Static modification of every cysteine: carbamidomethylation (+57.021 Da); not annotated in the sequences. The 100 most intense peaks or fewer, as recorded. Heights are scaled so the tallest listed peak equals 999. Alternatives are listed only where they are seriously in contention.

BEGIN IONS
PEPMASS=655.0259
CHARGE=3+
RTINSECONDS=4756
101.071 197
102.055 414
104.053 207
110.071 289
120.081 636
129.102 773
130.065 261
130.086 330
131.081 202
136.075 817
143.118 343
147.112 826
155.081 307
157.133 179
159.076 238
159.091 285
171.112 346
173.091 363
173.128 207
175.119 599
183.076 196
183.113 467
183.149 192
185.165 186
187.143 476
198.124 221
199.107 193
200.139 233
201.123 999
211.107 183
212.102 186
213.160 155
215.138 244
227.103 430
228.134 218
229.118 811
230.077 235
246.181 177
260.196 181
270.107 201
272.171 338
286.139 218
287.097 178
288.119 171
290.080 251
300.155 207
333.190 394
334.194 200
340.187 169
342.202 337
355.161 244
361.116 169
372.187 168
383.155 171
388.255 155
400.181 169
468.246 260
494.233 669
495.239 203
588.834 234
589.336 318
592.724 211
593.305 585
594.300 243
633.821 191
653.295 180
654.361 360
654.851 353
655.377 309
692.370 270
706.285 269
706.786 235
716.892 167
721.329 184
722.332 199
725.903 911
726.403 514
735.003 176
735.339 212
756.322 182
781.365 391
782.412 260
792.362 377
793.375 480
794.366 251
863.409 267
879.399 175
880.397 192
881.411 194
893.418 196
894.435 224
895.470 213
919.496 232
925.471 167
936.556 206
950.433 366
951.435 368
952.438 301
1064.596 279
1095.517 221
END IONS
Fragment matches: 725.903: y13 2+, 147.112: y1, 129.102: y1-H2O, 726.403: y13 2+ 13C, 102.055: immonium E, 171.112: b2, 143.118: a2, 130.086: y1-NH3, 110.071: immonium H, 286.139: b3, 936.556: y8, 101.071: immonium Q, 260.196: y2, 383.155: b4-NH3, 400.181: b4, 372.187: a4, 716.892: y13-H2O 2+, 388.255: y3
Putative IDs:
* LGDNLGTEVQNAHLLQIK (prob. 90%)
Modified residues: none; Theoretical neutral mass: 1962.0534 Da; Explained intensity: 21%
Probable second peptide in the scan: IDLAPGSYM[Oxidation]QHDHDVGAVVVGFDR, charge 4, m/z 654.31; its peaks: 175.119: y1, 229.118: b2, 342.202: b3, 494.233: y4, 593.305: y5, 692.370: y6, 919.496: y9

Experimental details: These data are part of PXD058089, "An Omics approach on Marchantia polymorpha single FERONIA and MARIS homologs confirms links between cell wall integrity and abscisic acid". The sample analysed here came from Marchantia polymorpha. Experimental condition: run type: fraction series; material: thallus with rhizoids; pooled conditions: Tak-1, Tak-2, Mpfer-1, Mpmri-1; extract: strong cation exchange fractionation; fraction: SCX fraction 8. Digest: trypsin. Acquisition details: instrument Q Exactive Plus, fragmentation HCD.